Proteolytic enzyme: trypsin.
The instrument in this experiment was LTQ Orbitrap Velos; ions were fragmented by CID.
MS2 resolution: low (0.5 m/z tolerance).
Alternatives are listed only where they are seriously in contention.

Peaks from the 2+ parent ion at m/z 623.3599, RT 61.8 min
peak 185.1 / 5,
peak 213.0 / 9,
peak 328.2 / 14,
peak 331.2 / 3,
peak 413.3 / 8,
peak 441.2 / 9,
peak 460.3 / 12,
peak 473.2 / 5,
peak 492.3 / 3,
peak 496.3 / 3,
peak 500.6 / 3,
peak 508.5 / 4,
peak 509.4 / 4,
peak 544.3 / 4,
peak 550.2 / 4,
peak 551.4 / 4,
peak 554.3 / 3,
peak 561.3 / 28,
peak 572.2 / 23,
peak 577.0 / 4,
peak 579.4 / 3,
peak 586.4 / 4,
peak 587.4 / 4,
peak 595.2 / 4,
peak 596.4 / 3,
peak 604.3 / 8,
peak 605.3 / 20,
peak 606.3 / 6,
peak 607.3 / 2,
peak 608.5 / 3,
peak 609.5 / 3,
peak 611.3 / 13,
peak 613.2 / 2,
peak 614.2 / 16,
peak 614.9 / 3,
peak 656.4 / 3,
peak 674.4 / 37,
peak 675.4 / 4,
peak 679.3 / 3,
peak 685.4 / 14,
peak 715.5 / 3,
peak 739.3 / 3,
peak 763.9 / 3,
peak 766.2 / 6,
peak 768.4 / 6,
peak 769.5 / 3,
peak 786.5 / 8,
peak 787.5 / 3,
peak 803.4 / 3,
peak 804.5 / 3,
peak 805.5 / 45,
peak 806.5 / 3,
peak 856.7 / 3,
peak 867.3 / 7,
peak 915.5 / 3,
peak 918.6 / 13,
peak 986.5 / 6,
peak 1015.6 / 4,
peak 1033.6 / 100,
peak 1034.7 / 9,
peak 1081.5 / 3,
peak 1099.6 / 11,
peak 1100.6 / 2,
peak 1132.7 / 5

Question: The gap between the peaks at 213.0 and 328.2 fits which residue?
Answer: Gap of 115.2 observed, consistent with residue mass 115.0 for aspartate (D).

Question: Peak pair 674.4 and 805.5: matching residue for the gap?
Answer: Taking the difference yields 131.1, in agreement with methionine (M), residue mass 131.0.

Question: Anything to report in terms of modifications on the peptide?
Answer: No modifications to list.

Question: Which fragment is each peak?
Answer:
185.1 → a2
213.0 → b2
328.2 → b3
331.2 → y3
413.3 → a4
441.2 → b4
460.3 → y4
554.3 → b5-18
561.3 → y5
572.2 → b5
614.2 → p-18(2+)
656.4 → y6-18
674.4 → y6
675.4 → y6 isotope
685.4 → b6
768.4 → b7-18
769.5 → b7-18 isotope
786.5 → b7
805.5 → y7
806.5 → y7 isotope
915.5 → b8
918.6 → y8
986.5 → b9
1015.6 → y9-18
1033.6 → y9
1034.7 → y9 isotope
1099.6 → b10
1100.6 → b10 isotope
1132.7 → y10

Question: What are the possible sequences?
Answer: IVDLMLTEALK
Certainty: 99%

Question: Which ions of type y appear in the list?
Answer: y3, y4, y5, y6, y7, y8, y9 and y10.

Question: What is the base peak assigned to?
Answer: m/z 1033.6 is due to y9, that is, the last 9 residues (DLMLTEALK), charge 1+.

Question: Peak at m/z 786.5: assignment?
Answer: m/z 786.5: b7, the first 7 residues (IVDLMLT), charge 1+.